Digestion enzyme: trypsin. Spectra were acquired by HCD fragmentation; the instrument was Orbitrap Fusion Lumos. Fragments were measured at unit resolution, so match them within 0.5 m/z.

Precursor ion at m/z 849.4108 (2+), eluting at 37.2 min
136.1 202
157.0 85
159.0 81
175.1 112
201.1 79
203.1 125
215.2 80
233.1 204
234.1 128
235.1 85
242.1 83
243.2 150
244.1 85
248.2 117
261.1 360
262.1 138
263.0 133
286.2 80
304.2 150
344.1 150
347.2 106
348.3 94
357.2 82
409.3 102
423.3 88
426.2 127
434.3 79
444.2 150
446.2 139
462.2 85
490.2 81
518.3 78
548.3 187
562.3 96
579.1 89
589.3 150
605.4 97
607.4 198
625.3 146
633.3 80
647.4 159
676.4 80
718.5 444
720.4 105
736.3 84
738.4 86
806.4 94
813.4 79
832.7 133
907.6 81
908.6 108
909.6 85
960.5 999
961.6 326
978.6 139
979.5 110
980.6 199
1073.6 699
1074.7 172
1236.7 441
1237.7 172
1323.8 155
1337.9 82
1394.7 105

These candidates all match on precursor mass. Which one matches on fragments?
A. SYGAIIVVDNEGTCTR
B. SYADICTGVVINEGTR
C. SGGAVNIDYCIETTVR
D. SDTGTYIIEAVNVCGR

Best fit: D
For the b and y ions, the match counts are 3 for A, 5 for B, 6 for C and 17 for D.

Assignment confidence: almost certain
Fragment matches: y4 at 434.3 | y5 at 548.3 | y6 at 647.4 | y7 at 718.5 | y9 at 960.5 | y10 at 1073.6 | y11 at 1236.7 | y12 at 1337.9 | y13 at 1394.7 | b2 at 203.1 | b3 at 304.2 | b5 at 462.2 | b6 at 625.3 | b7 at 738.4 | b9 at 980.6 | y2-17 at 215.2 | b3-18 at 286.2 | b5-18 at 444.2 | b6-18 at 607.4 | b7-18 at 720.4 | a2 or y1 at 175.1 | imm(Y) at 136.1 | y9+i at 961.6 | y10+i at 1074.7 | y11+i at 1237.7